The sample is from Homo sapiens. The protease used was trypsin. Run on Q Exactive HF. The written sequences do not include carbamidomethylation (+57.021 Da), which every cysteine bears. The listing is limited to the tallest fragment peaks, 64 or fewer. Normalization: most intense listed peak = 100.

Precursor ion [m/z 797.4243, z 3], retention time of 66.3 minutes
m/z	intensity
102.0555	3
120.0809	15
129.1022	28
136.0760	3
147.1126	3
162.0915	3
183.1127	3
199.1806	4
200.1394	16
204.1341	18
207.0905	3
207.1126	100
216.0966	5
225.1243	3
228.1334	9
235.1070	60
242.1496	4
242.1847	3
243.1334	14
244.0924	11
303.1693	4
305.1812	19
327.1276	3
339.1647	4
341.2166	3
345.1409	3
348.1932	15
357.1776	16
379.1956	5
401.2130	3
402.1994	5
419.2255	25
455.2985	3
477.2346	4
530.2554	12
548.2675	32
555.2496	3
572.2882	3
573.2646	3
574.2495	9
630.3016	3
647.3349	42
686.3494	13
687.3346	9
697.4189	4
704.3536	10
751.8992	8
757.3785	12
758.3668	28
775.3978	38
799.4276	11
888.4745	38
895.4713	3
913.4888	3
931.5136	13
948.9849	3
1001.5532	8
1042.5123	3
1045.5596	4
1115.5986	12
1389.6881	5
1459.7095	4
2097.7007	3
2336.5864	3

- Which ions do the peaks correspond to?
  immonium E	102.0555
immonium F	120.0809
y1-H2O	129.1022
y1	147.1126
internal NL-CO	200.1394
y2	204.1341
a2	207.1126
internal NT	216.0966
internal LE-H2O	225.1243
internal NL	228.1334
b2	235.1070
internal LQ	242.1496
internal LK	242.1847
internal LE	243.1334
internal EN	244.0924
y3	305.1812
internal NTE-H2O	327.1276
internal LEN-H2O	339.1647
internal NLL	341.2166
internal NTE	345.1409
b3	348.1932
internal LEN	357.1776
y7-H2O++	379.1956
y4-H2O	401.2130
y4-NH3	402.1994
y4	419.2255
internal NLKV	455.2985
b4	477.2346
y5-H2O	530.2554
y5	548.2675
b5-H2O	573.2646
b5-NH3	574.2495
y6-NH3	630.3016
y6	647.3349
b6-H2O	686.3494
b6-NH3	687.3346
b6	704.3536
b13++	751.8992
y7-H2O	757.3785
y7-NH3	758.3668
y7	775.3978
b14-H2O++	799.4276
y8	888.4745
b16-NH3++	913.4888
b8	931.5136
y9	1001.5532
b9	1045.5596
y10	1115.5986
b12	1389.6881

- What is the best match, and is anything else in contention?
  SFLENLKVNTENLLQVENTGK
Probability: 99%